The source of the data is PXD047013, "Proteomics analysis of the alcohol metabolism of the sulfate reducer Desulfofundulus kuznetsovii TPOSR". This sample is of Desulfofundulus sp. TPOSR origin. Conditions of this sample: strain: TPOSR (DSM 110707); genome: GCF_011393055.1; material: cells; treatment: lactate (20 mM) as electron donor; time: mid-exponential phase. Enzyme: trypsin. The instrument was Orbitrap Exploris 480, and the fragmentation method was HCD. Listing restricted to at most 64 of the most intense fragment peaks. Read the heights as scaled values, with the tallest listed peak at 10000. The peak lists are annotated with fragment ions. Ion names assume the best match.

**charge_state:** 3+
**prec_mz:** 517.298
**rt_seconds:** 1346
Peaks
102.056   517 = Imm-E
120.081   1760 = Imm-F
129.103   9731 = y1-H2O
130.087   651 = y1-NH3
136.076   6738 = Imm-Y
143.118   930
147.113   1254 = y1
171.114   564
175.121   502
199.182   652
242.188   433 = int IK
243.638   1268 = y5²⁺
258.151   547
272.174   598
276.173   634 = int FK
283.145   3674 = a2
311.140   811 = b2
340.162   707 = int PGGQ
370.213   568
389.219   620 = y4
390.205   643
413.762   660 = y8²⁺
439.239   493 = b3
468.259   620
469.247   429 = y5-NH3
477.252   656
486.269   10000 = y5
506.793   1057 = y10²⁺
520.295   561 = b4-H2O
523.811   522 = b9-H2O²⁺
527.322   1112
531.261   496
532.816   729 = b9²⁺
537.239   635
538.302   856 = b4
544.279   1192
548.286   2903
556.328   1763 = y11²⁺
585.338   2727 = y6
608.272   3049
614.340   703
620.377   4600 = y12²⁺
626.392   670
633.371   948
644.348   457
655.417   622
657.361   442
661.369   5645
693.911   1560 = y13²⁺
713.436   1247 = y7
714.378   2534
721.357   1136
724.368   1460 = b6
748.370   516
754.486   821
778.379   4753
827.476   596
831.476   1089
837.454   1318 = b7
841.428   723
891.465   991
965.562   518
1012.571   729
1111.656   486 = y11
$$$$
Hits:
  YFKVGEIKVPGGQK, probability 0.99
Modified residues: none | Matched intensity: 60% | Bonds covered: 10 of 13 | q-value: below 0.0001 | Observed mass: 1548.872 Da
Another precursor seems to contribute: KYNAAIIGLAM[Oxidation]NEK, 3+, precursor 517.95. Ions: y4 537.24, b5 548.29, y5 608.27, b6 661.37, y6 721.36, y7 778.38, b8 831.48, y8 891.47